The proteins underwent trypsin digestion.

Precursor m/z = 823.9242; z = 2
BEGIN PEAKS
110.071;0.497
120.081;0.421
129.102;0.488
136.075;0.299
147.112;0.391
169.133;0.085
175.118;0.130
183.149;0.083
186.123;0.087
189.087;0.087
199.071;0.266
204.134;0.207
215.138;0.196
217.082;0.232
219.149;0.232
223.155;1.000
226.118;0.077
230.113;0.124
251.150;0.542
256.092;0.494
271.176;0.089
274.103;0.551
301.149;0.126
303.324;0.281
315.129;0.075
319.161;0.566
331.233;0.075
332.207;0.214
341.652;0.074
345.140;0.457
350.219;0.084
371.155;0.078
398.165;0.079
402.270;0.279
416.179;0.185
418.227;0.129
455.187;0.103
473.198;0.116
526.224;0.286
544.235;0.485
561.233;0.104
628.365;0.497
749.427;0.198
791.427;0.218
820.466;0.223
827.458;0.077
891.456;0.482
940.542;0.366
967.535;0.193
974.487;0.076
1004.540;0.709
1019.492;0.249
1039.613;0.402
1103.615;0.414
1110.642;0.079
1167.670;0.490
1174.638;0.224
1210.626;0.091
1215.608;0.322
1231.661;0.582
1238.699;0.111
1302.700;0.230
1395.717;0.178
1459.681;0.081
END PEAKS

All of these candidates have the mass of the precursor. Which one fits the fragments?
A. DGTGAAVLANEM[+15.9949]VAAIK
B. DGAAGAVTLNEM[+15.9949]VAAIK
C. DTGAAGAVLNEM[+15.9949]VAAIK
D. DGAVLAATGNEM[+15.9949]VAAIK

C = DTGAAGAVLNEM[+15.9949]VAAIK.

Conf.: very strong, 99%
Identified fragments:
129.102: y1-H2O
147.112: y1
189.087: a2
199.071: b2-H2O
217.082: b2
230.113: int TGA
256.092: b3-H2O
274.103: b3
301.149: int TGAA
331.233: y3
345.140: b4
398.165: b5-H2O
402.270: y4
416.179: b5
455.187: b6-H2O
473.198: b6
526.224: b7-H2O
544.235: b7
827.458: y8-CH4SO
891.456: y8
940.542: y9-CH4SO
1004.540: y9
1039.613: y10-CH4SO
1103.615: y10
1110.642: y11-CH4SO
1167.670: y12-CH4SO
1174.638: y11
1231.661: y12
1238.699: y13-CH4SO
1302.700: y13